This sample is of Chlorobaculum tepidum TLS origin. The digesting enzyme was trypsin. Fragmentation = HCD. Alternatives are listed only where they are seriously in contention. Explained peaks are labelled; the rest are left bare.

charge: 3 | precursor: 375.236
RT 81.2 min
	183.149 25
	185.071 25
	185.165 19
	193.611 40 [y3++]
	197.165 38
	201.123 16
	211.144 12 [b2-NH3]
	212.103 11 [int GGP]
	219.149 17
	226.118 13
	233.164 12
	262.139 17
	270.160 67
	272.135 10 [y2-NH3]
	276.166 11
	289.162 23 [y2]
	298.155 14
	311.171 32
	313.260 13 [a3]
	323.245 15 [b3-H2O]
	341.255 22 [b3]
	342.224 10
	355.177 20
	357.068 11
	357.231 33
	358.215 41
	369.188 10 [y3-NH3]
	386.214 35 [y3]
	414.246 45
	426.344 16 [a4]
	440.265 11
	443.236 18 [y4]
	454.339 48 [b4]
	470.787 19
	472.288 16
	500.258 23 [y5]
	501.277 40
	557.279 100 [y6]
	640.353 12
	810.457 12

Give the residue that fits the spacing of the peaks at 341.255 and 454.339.
A residue mass of 113.084, that of leucine or isoleucine (L/I), matches the observed gap of 113.084.

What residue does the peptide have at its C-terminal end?
Arginine (R).

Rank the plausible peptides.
{"KVIILGGGPNR": "99%"}

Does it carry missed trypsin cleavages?
The count is 1, after K1.

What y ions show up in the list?
y2, y3, y4, y5 and y6.

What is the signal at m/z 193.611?
The peak at m/z 193.611 is the ion y3++, which here means the last 3 residues (PNR), charge 2+.

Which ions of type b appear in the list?
b3 and b4.